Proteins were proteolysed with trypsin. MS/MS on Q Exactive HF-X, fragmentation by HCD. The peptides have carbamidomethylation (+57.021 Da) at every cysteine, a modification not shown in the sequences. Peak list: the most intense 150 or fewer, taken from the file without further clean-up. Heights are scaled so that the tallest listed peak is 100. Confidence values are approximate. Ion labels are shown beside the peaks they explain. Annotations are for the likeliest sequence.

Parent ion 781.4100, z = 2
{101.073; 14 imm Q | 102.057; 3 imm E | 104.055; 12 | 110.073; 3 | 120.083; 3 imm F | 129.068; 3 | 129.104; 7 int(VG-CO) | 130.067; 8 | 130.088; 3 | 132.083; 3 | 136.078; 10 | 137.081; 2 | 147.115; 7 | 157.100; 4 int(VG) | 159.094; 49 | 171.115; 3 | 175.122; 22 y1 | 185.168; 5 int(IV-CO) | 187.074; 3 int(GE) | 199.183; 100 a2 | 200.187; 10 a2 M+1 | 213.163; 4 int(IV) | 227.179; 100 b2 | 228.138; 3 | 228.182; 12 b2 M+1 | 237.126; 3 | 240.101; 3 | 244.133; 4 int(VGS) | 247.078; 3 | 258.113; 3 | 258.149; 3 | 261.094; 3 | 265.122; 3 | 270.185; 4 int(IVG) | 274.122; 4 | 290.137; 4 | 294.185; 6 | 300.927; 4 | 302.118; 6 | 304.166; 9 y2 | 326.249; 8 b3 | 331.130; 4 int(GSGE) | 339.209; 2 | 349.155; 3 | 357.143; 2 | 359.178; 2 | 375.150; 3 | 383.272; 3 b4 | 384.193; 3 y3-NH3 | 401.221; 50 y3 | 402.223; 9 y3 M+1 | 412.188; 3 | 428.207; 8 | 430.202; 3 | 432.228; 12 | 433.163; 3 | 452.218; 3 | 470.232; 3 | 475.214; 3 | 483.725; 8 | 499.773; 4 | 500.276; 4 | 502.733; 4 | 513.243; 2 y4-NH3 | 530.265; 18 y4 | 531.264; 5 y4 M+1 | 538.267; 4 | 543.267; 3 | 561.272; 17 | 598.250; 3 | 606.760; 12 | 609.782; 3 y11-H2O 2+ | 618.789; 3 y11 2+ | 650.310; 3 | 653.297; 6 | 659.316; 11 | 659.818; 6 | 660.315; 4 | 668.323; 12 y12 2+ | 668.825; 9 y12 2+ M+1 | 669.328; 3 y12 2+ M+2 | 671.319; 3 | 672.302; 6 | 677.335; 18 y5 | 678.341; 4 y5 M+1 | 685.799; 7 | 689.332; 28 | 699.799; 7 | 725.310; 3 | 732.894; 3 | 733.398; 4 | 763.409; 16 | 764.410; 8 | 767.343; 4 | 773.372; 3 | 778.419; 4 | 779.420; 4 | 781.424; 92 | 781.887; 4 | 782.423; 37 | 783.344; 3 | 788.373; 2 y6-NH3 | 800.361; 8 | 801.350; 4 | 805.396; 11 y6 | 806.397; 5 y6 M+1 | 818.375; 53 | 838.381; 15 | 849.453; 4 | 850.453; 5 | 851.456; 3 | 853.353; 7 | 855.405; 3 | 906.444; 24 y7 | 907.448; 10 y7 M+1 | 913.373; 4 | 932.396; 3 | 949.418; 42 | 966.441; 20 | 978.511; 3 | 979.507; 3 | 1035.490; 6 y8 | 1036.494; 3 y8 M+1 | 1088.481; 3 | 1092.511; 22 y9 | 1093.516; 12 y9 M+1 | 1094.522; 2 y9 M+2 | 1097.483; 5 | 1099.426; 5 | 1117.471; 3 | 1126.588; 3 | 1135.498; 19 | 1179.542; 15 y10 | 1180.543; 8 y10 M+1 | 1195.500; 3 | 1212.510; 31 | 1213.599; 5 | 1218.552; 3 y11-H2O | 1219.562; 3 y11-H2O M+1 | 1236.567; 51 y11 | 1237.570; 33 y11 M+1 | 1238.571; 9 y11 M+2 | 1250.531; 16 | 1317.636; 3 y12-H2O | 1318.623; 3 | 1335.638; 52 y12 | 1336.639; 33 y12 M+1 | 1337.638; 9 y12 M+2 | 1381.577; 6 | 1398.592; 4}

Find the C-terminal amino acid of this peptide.
Residue: arginine (R).

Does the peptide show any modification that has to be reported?
No, none to report.

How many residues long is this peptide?
14 amino acid residues.

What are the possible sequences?
IIVGSGETQFEPER 99%

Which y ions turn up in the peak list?
y1, y2, y3, y4, y5, y6, y7, y8, y9, y10, y11 and y12.

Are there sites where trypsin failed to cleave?
Zero.

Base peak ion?
It is a2 at m/z 199.183: the first 2 residues (II), charge 1+, minus CO.